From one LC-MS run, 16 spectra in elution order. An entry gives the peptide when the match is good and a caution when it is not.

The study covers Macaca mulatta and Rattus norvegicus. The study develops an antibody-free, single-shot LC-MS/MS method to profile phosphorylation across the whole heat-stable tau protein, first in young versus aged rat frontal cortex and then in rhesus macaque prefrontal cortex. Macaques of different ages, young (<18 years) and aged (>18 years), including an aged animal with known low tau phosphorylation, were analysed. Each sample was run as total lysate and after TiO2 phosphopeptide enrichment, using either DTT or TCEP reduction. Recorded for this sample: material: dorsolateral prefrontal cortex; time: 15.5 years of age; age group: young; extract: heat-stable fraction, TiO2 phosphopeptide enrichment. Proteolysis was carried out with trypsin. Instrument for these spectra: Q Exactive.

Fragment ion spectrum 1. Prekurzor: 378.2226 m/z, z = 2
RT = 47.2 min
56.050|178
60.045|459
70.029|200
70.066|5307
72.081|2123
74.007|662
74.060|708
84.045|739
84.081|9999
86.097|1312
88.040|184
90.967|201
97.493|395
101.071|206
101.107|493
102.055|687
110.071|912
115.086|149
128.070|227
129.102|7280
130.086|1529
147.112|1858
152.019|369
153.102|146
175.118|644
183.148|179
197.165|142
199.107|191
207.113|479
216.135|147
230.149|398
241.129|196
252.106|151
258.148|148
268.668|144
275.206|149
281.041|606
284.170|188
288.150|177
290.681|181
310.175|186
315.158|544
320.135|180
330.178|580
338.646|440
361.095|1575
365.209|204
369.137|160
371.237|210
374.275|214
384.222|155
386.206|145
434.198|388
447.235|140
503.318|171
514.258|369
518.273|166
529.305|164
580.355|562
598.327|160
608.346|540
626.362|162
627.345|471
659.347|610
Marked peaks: none
Leading candidate: no reliable match

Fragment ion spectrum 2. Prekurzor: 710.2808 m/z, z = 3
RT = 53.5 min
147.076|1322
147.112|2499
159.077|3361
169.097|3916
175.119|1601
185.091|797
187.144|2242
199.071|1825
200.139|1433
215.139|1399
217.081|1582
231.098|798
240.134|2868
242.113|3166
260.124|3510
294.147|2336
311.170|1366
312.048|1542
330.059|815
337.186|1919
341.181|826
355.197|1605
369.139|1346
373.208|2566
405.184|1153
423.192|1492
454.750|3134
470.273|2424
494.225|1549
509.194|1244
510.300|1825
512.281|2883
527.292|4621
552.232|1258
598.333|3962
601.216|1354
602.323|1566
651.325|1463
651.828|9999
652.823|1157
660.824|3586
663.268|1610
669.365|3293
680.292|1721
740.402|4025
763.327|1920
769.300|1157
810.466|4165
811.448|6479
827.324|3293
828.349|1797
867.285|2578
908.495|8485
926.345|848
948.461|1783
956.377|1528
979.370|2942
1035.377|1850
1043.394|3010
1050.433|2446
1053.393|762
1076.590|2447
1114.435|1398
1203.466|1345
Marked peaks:
147.11: y1 +K
294.15: y2 +M(ox)
423.19: y3 +E
552.23: y4 +E
680.29: y5 +Q
827.32: y6 +M(ox)
956.38: y7 +E
1043.39: y8 +S
1114.44: y9 +A
159.08: b2 +SA
260.12: b3 +T
373.21: b4 +L
405.18: y3-18
663.27: y5-17
763.33: y6-64
1050.43: y9-64
242.11: b3-18
355.20: b4-18
926.35: b9-18
Leading candidate: SATLSS(ph)TESAASEM(ox)QEEM(ox)K [30%] / SATLSST(ph)ESAASEM(ox)QEEM(ox)K [30%] / SATLSSTES(ph)AASEM(ox)QEEM(ox)K [25%] / SATLS(ph)STESAASEM(ox)QEEM(ox)K [10%]
The fragments leave the site open.

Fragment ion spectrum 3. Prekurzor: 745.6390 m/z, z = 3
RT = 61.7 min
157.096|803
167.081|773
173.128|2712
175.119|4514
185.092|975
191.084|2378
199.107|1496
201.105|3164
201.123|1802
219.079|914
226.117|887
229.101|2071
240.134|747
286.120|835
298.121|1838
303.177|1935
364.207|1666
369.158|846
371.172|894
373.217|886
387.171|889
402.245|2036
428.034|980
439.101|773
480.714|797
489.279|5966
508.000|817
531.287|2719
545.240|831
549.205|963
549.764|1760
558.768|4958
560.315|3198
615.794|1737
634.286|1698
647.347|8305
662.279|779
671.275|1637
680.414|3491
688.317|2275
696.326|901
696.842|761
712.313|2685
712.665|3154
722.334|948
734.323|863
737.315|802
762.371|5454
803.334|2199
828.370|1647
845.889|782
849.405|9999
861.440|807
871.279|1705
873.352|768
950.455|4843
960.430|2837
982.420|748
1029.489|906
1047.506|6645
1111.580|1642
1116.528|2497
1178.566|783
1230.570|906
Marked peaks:
175.12: y1 +R
303.18: y2 +Q
402.25: y3 +V
489.28: y4 +S
560.32: y5 +A
647.35: y6 +S
762.37: y7 +D
849.41: y8 +S
950.46: y9 +T
1047.51: y10 +P
219.08: b2 +MS
1029.49: y10-18
1116.53: y11-98
558.77: y11-98^2+
1230.57: y12-98
615.79: y12-98^2+
845.89: y18-98^2+
298.12: b3-18
191.08: a2
157.10: int(SP-28)
167.08: int(SP-18)
185.09: int(SP)
199.11: int(PT)
201.11: int(PM-28)
229.10: int(PM)
286.12: int(PMG)
387.17: int(PMGT)
545.24: int(PMGTAS)
Leading candidate: MSPMGTASGSNS(ph)PTSDSASVQR [98%]
Share of listed intensity explained: 61%

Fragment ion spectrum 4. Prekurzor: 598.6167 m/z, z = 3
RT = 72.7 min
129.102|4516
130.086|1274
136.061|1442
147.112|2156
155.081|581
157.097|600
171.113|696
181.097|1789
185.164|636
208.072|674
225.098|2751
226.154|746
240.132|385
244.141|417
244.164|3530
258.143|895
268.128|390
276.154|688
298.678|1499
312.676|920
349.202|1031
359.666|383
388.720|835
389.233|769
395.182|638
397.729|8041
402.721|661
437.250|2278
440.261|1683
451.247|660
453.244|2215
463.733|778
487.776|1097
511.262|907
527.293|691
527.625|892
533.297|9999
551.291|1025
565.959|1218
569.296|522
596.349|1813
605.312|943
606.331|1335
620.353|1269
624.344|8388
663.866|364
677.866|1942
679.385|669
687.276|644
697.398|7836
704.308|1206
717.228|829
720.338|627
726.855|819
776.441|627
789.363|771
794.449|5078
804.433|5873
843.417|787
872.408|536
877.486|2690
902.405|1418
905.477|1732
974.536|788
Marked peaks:
147.11: y1 +K
244.16: y2 +P
697.40: y6
349.20: y6^2+
794.45: y7 +P
397.73: y7^2+
244.14: b2 +SR
129.10: y1-18
130.09: y1-17
226.15: y2-18
679.39: y6-18
776.44: y7-18
388.72: y7-18^2+
877.49: y8-98
974.54: y9-98
487.78: y9-98^2+
511.26: b5-98
624.34: b6-98
704.31: b6-18
312.68: b6-98^2+
902.41: b8-98
726.86: b13-98^2+
565.96: precursor-98^3+
551.29: int(PPARE)
Leading candidate: SRT(ph)PSLPT(ph)PPAREPK [55%] / SRTPS(ph)LPT(ph)PPAREPK [30%] / S(ph)RTPSLPT(ph)PPAREPK [15%]
The fragments leave the site open.
Organism: Macaca mulatta

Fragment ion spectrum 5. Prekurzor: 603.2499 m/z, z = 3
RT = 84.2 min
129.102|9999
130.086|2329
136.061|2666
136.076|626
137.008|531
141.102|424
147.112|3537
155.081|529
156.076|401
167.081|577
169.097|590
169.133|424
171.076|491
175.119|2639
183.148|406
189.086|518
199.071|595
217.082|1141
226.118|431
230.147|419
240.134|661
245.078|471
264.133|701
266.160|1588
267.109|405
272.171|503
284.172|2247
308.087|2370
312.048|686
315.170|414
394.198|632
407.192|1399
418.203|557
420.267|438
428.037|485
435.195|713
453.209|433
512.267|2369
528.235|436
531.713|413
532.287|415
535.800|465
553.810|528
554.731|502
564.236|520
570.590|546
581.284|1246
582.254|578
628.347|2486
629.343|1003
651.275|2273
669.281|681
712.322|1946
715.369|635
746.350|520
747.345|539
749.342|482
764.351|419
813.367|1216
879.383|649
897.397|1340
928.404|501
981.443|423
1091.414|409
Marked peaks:
147.11: y1 +K
284.17: y2 +H
512.27: y4 +PM
217.08: b2 +ES
453.21: b4 +VH
582.25: b5 +E
669.28: b6 +S
897.40: b8 +ID
129.10: y1-18
130.09: y1-17
266.16: y2-18
581.28: y5-98
712.32: y6-98
813.37: y7-98
407.19: y7-98^2+
928.40: y8-98
747.35: y13-98^2+
199.07: b2-18
435.20: b4-18
564.24: b5-18
651.28: b6-18
764.35: b7-18
879.38: b8-18
189.09: a2
570.59: precursor-98^3+
267.11: int(HE)
Leading candidate: ESVHESIDTMS(ph)PMHK [99%]
Share of listed intensity explained: 59%

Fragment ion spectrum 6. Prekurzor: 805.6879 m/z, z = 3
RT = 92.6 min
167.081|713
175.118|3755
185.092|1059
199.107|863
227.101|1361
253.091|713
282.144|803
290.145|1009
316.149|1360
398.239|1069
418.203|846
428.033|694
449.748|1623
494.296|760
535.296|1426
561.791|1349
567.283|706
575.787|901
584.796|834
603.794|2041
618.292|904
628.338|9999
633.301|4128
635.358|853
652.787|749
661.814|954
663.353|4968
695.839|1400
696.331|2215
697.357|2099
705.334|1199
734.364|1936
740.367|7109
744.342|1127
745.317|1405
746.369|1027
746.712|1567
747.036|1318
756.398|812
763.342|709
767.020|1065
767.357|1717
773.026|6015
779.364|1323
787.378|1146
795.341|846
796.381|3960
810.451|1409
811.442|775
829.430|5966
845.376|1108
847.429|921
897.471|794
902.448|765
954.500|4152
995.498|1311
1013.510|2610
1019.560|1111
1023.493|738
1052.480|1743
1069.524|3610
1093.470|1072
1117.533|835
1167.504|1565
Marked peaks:
175.12: y1 +R
290.15: y2 +D
418.20: y3 +Q
628.34: y5 +PL
795.34: y6 +S(ph)
1052.48: y9 +GSL
1167.50: y10 +D
652.79: y11^2+ +H
535.30: b5
663.35: b6 +Q
697.36: y6-98
810.45: y7-98
897.47: y8-98
954.50: y9-98
1069.52: y10-98
603.79: y11-98^2+
695.84: y13-98^2+
829.43: b8-98
1013.51: b10-98
1093.47: b10-18
575.79: b11-98^2+
633.30: b12-98^2+
661.81: b13-98^2+
705.33: b14-98^2+
745.32: b14-18^2+
845.38: b16-98^2+
635.36: a6
773.03: precursor-98^3+
167.08: int(PS-18)
185.09: int(PS)
253.09: int(HD)
Leading candidate: (pyro)-QPGLRQPS(ph)PSHDGSLS(ph)PLQDR [98%]
Share of listed intensity explained: 61%

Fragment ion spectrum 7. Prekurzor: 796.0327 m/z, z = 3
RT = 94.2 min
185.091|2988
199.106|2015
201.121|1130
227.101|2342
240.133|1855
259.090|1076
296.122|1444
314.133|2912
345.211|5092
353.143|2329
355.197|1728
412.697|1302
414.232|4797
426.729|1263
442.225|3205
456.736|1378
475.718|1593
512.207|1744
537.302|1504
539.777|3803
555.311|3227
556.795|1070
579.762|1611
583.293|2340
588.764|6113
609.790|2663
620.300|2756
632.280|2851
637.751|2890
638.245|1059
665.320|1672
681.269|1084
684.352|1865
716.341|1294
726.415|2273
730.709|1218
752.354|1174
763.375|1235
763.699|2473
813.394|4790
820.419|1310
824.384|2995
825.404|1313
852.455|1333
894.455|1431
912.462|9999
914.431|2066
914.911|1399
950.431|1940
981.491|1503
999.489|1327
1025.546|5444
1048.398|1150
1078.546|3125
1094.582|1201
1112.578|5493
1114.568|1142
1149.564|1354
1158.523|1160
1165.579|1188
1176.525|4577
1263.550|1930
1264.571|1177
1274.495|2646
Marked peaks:
345.21: y3 +PTK
512.21: y4 +S(ph)
824.38: y7 +PSK
412.70: y7^2+
1048.40: y9 +GS(ph)
1274.50: y11 +PE
637.75: y11^2+
681.27: y12^2+ +S
185.09: b2 +SP
314.13: b3 +E
442.23: b4 +K
555.31: b5 +I
684.35: b6 +E
813.39: b7 +E
912.46: b8 +V
456.74: b8^2+
1025.55: b9 +L
1112.58: b10 +S
556.80: b10^2+
414.23: y4-98
726.42: y7-98
950.43: y9-98
475.72: y9-98^2+
1176.53: y11-98
588.76: y11-98^2+
1263.55: y12-98
632.28: y12-98^2+
296.12: b3-18
537.30: b5-18
894.46: b8-18
763.38: precursor-98^3+
199.11: int(PT)
201.12: int(LS)
227.10: int(PE)
259.09: int(EE)
355.20: int(PEK)
Leading candidate: SPEKIEEVLSPEGS(ph)PSKS(ph)PTK [98%]
Share of listed intensity explained: 68% | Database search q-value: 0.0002

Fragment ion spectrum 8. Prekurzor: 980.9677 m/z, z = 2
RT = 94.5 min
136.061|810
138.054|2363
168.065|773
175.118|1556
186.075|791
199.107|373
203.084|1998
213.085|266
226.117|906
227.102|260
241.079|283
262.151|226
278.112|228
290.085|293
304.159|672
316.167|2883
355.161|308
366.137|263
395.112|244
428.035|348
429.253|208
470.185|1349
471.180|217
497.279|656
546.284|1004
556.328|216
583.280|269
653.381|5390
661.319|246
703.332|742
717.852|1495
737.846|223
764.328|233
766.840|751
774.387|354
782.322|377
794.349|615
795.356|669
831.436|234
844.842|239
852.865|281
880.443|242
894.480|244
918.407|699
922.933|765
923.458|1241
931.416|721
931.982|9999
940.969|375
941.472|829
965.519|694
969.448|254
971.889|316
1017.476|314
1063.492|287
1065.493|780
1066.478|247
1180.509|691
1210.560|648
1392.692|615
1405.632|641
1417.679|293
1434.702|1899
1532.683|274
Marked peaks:
175.12: y1 +R
556.33: y4 +PRQ
653.38: y5 +P
1063.49: y9
1532.68: y13
766.84: y13^2+
203.08: b2 +MA
316.17: b3 +L
429.25: b4 +L
894.48: y8-98
965.52: y9-98
1434.70: y13-98
717.85: y13-98^2+
774.39: y14-98^2+
1210.56: b12-98
931.98: precursor-98^2+
226.12: int(PQ)
355.16: int(PQE)
470.19: int(PQED)
Leading candidate: MALLPQEDATAS(ph)PPRQR [95%]
Share of listed intensity explained: 58%

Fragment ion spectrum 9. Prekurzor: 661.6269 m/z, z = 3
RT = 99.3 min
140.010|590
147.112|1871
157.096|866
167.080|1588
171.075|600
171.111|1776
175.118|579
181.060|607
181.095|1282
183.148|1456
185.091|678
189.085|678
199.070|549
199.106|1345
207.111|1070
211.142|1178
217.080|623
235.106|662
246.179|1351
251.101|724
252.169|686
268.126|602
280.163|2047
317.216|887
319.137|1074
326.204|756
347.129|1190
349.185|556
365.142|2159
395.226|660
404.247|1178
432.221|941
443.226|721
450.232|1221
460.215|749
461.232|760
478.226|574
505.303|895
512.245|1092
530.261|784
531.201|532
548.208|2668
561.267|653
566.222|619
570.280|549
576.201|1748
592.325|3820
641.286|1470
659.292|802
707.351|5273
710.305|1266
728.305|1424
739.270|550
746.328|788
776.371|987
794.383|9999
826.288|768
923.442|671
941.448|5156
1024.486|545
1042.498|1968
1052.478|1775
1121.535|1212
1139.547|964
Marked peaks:
147.11: y1 +K
246.18: y2 +V
317.22: y3 +A
404.25: y4 +S
592.33: y6 +ST
707.35: y7 +D
794.38: y8 +S
941.45: y9 +F
1042.50: y10 +T
1139.55: y11 +P
570.28: y11^2+
217.08: b2 +ES
776.37: y8-18
923.44: y9-18
1024.49: y10-18
1121.54: y11-18
199.07: b2-18
576.20: b5-18
659.29: b6-98
739.27: b6-18
746.33: b7-98
826.29: b7-18
189.09: a2
157.10: int(SP-28)
167.08: int(SP-18)
171.11: int(AV)
181.10: int(PT-18)
183.15: int(PL-28)
185.09: int(SP)
199.11: int(PT)
207.11: int(FS-28)
211.14: int(PL)
235.11: int(FS)
251.10: int(YS)
Leading candidate: ESS(ph)PLYSPTFSDSTSAVK [95%]
Share of listed intensity explained: 65% | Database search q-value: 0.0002

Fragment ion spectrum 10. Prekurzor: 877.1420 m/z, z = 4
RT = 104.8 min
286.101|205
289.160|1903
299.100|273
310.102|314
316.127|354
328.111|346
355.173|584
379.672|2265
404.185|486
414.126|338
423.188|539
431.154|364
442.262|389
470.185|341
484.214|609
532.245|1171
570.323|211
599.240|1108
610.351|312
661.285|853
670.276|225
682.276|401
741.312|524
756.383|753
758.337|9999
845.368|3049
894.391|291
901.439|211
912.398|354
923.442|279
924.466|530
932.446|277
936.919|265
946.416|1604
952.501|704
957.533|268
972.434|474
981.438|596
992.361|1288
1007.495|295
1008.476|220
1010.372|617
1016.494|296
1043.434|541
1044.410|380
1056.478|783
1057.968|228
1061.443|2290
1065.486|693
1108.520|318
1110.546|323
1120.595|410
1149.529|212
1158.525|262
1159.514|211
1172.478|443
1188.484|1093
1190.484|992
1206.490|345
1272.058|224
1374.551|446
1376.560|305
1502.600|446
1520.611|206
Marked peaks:
289.16: y2 +NR
404.19: y3 +D
532.25: y4 +Q
661.29: y5 +E
758.34: y6 +P
379.67: y6^2+
845.37: y7 +S
423.19: y7^2+
946.42: y8 +T
1061.44: y9 +D
1190.48: y10 +E
1376.56: y11 +W
1010.37: b8
1206.49: b10 +PV
1520.61: b13 +GEQ
981.44: b17^2+
1065.49: b19^2+ +PA
1158.53: b20^2+ +W
741.31: y6-17
1043.43: y9-18
1044.41: y9-17
1172.48: y10-18
912.40: b8-98
992.36: b8-18
1108.52: b10-98
1188.48: b10-18
1374.55: b12-18
1502.60: b13-18
936.92: b16-18^2+
932.45: b17-98^2+
972.43: b17-18^2+
1016.49: b19-98^2+
1056.48: b19-18^2+
316.13: int(WE)
355.17: int(PAW)
431.15: int(WED)
442.26: int(KELA)
470.19: int(PEQD)
484.21: int(PAWE)
599.24: int(PAWED)
Leading candidate: ETS(ph)PTREEPVGEQKELAPAWEDTSPEQDNR [70%] / ET(ph)SPTREEPVGEQKELAPAWEDTSPEQDNR [10%] / ETSPT(ph)REEPVGEQKELAPAWEDTSPEQDNR [10%]
The fragments leave the site open.

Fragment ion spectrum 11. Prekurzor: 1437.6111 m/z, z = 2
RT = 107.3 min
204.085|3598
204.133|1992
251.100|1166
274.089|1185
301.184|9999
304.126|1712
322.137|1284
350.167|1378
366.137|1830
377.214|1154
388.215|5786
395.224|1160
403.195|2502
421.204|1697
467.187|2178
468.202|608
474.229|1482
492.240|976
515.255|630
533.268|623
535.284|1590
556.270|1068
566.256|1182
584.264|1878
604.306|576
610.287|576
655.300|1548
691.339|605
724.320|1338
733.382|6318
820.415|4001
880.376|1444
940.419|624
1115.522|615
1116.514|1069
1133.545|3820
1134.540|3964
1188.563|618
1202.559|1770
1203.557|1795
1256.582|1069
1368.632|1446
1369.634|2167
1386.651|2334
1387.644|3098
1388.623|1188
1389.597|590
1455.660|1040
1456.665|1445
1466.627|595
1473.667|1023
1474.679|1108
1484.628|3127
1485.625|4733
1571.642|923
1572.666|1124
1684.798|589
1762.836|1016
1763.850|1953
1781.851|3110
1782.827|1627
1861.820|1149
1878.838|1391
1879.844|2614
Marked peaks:
204.13: y2 +GK
301.18: y3 +P
388.22: y4 +S
535.28: y5 +F
733.38: y7 +PT
820.42: y8 +S
1133.55: y11 +PSE
1484.63: y14 +PSS(ph)
1571.64: y15 +S
1878.84: y18 +PPL
322.14: b3 +AYS
584.26: b5 +YV
655.30: b6 +A
1115.52: y11-18
1116.51: y11-17
1202.56: y12-98
1386.65: y14-98
1473.67: y15-98
1861.82: y18-17
304.13: b3-18
467.19: b4-18
566.26: b5-18
724.32: b7-18
556.27: a5
1388.62: precursor-98^2+
251.10: int(YS)
350.17: int(SYV)
395.22: int(PPLS)
421.20: int(SYVA)
1134.54: y11 isotope
1203.56: y12-98 isotope
1387.64: y14-98 isotope
1474.68: y15-98 isotope
1485.63: y14 isotope
1879.84: y18 isotope
Leading candidate: AYSYVASSS(ph)PPLSPSS(ph)PSESPTFSPGK [55%] / AYSYVAS(ph)SSPPLSPSS(ph)PSESPTFSPGK [25%] / AYSYVASS(ph)SPPLSPSS(ph)PSESPTFSPGK [15%]
The fragments leave the site open.

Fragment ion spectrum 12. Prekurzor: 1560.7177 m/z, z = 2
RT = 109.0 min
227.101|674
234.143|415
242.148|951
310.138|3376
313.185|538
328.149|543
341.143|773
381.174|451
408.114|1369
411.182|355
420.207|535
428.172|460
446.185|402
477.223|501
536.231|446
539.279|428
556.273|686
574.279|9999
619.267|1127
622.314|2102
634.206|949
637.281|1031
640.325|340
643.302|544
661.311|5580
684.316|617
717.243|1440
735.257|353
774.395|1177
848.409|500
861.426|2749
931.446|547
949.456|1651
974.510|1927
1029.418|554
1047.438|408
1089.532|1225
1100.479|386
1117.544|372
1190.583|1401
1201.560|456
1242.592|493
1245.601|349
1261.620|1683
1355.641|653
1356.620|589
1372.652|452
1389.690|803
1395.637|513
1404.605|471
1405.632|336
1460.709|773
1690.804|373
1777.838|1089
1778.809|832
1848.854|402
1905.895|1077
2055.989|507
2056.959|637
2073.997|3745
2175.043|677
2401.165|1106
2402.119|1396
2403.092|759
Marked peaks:
234.14: y2 +SK
420.21: y4 +GE
477.22: y5 +G
574.28: y6 +P
661.31: y7 +S
774.40: y8 +L
861.43: y9 +S
974.51: y10 +L
1089.53: y11 +D
1190.58: y12 +T
1261.62: y13 +A
1389.69: y14 +Q
1460.71: y15 +A
1690.80: y17 +ET
1777.84: y18 +S
1905.90: y20 +GA
2074.00: y22 +PA
2175.04: y23 +T
242.15: b3 +AGL
313.19: b4 +A
539.28: b6 +PE
1047.44: b10
556.27: y6-18
643.30: y7-18
1372.65: y14-17
2056.96: y22-17
1242.59: y26-98^2+
1355.64: y28-98^2+
622.31: b7-98
848.41: b9-98
949.46: b10-98
1029.42: b10-18
1117.54: b12-98
1245.60: b14-98
227.10: int(PE)
310.14: int(PET-18)
328.15: int(PET)
341.14: int(PGGE)
408.11: int(PET(ph))
428.17: int(PGGES)
634.21: int(PET(ph)PE)
735.26: int(PET(ph)PET)
Leading candidate: AGLAPET(ph)PETPAGASETAQATDLSLSPGGESK [90%] / AGLAPETPET(ph)PAGASETAQATDLSLSPGGESK [10%]
The fragments leave the site open.
Share of listed intensity explained: 79% | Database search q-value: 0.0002

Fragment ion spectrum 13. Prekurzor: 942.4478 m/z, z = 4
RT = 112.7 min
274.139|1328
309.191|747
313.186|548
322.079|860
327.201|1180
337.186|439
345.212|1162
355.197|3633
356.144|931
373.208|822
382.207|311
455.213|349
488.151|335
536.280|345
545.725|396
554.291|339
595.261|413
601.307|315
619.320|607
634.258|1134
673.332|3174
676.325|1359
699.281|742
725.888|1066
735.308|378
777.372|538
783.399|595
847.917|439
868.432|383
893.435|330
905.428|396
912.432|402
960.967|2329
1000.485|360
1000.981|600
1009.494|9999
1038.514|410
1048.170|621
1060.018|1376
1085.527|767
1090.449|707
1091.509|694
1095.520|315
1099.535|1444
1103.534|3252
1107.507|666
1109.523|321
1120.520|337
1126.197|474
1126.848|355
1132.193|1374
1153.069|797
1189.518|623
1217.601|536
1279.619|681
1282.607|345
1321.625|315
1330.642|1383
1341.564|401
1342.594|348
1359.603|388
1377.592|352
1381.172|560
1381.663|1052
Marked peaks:
676.33: y6
777.37: y7 +T
905.43: y8 +Q
725.89: y12^2+
783.40: y13^2+ +D
847.92: y14^2+ +E
912.43: y15^2+ +E
960.97: y16^2+ +P
1009.49: y17^2+ +P
673.33: y17^3+
1060.02: y18^2+ +T
1103.53: y19^2+ +S
1153.07: y20^2+ +V
1330.64: y23^2+ +PEE
1381.17: y24^2+ +T
1132.19: y30^3+
274.14: b3 +ATT
373.21: b4 +V
1107.51: b11
1126.20: b31^3+
1000.49: y17-18^2+
1000.98: y17-17^2+
1321.63: y23-18^2+
355.20: b4-18
345.21: a4
309.19: int(KTP-18)
313.19: int(PSK)
322.08: int(PGS(ph))
327.20: int(KTP)
356.14: int(PEE)
455.21: int(PEEV)
634.26: int(PGS(ph)PSK)
1381.66: y24^2+ isotope
Leading candidate: ATTVPGS(ph)PSKTPEEVSTPPEEDRLYLQTPTSSER [80%] / ATTVPGSPS(ph)KTPEEVSTPPEEDRLYLQTPTSSER [15%]
The fragments leave the site open.

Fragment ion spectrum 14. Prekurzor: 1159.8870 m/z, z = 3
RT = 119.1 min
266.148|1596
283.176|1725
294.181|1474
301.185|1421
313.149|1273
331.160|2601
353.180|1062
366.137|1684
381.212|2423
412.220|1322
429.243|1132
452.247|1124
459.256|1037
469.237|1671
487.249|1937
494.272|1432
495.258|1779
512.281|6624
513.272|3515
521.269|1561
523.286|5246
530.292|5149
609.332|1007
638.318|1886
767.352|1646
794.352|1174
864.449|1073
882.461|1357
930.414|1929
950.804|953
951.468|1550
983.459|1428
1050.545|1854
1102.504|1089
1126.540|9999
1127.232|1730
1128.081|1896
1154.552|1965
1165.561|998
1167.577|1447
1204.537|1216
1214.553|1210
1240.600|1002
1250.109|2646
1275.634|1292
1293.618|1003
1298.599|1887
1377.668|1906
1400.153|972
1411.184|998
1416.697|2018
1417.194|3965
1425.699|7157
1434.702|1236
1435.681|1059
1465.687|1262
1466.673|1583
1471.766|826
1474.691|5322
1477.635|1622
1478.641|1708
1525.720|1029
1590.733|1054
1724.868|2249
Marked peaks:
294.18: y2 +FK
381.21: y3 +S
452.25: y4 +A
523.29: y5 +A
638.32: y6 +D
767.35: y7 +E
930.41: y8 +Y
1126.54: y10 +PV
1477.64: y13 +PSS(ph)
1590.73: y14 +L
1214.55: y21^2+
1298.60: y23^2+ +PA
1474.69: y27^2+
301.19: b3 +AKT
429.24: b4 +Q
530.29: b5 +T
882.46: b9
1050.55: b11 +PA
1165.56: y21-98^2+
1425.70: y27-98^2+
1465.69: y27-18^2+
283.18: b3-18
412.22: b4-17
512.28: b5-18
513.27: b5-17
609.33: b6-18
864.45: b9-18
1167.58: b22-18^2+
1127.23: precursor-98^3+
266.15: int(PPA)
313.15: int(TQT-18)
331.16: int(TQT)
353.18: int(PPAS)
459.26: int(KTQT)
521.27: int(PPASPA)
1478.64: y13 isotope
Leading candidate: AKTQTPPASPAPQPTEERLPSS(ph)PVYEDAASFK [70%] / AKTQTPPASPAPQPTEERLPS(ph)SPVYEDAASFK [15%] / something else [15%]
The fragments leave the site open.
Organism: Macaca mulatta

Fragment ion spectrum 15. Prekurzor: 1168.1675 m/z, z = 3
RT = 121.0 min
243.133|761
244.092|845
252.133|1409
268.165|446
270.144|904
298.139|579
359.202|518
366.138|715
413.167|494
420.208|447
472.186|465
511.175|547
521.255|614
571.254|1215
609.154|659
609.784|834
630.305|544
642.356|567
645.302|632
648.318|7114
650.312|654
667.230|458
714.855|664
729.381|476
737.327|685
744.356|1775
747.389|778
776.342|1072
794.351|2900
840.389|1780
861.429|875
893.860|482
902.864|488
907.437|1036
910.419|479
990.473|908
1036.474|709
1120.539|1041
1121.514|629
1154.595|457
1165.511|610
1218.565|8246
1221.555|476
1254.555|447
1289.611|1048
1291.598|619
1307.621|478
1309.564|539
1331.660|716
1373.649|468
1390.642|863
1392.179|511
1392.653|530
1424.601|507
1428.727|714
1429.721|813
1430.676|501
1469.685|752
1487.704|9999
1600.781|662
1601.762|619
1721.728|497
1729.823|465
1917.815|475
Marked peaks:
648.32: y6
747.39: y7 +V
861.43: y8 +N
990.47: y9 +E
1121.51: y10 +M
1218.57: y11 +P
609.78: y11^2+
1289.61: y12 +A
645.30: y12^2+
1390.64: y13 +T
1487.70: y14 +P
744.36: y14^2+
1600.78: y15 +I
1729.82: y16 +E
609.15: b6
630.31: y6-18
729.38: y7-18
1469.69: y14-18
511.18: b6-98
902.86: b17-98^2+
1917.82: b18-98
243.13: int(IE)
244.09: int(EN)
252.13: int(PTA-18)
270.14: int(PTA)
472.19: int(PMEN)
571.25: int(PMENV)
Leading candidate: GGDS(ph)PDSS(ph)PEEQKSVIEIPTAPMENVPSTESK [55%] / GGDS(ph)PDSSPEEQKS(ph)VIEIPTAPMENVPSTESK [15%] / GGDS(ph)PDS(ph)SPEEQKSVIEIPTAPMENVPSTESK [10%] / something else [20%]
The fragments leave the site open.

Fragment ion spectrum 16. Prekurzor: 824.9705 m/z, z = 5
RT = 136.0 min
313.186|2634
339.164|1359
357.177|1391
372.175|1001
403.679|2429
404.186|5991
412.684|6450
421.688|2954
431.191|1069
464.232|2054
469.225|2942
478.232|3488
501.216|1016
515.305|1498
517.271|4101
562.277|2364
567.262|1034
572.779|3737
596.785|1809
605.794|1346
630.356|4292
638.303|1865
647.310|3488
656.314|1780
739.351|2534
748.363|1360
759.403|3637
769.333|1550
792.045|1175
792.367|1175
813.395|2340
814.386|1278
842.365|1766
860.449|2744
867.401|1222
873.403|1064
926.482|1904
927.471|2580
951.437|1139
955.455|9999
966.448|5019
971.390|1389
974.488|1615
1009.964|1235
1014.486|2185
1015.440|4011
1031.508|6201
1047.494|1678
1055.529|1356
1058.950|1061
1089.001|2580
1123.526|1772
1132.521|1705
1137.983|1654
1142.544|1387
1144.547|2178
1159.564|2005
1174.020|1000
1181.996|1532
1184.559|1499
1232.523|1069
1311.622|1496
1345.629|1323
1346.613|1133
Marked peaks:
515.31: y4
769.33: y6 +SS(ph)
971.39: y8 +SD
1015.44: y18^2+
1058.95: y19^2+ +S
1137.98: y21^2+ +GT
567.26: b5
842.37: b8 +SST
421.69: b8^2+
955.46: b9 +L
478.23: b9^2+
562.28: b11^2+ +PA
605.79: b12^2+ +S
1311.62: b13 +T
656.31: b13^2+
748.36: b15^2+ +PS
867.40: y16-98^2+
966.45: y18-98^2+
1009.96: y19-98^2+
1089.00: y21-98^2+
1132.52: y22-98^2+
412.68: b8-18^2+
469.23: b9-18^2+
596.79: b12-18^2+
647.31: b13-18^2+
739.35: b15-18^2+
357.18: int(PAST)
372.18: int(LEE)
Leading candidate: SRGEHSSTLPASTPSYTSGTSPTSLSSLEEDSDSS(ph)PSRR [60%] / SRGEHSSTLPASTPSYTSGTSPTSLSSLEEDSDS(ph)SPSRR [15%] / something else [25%]
The fragments leave the site open.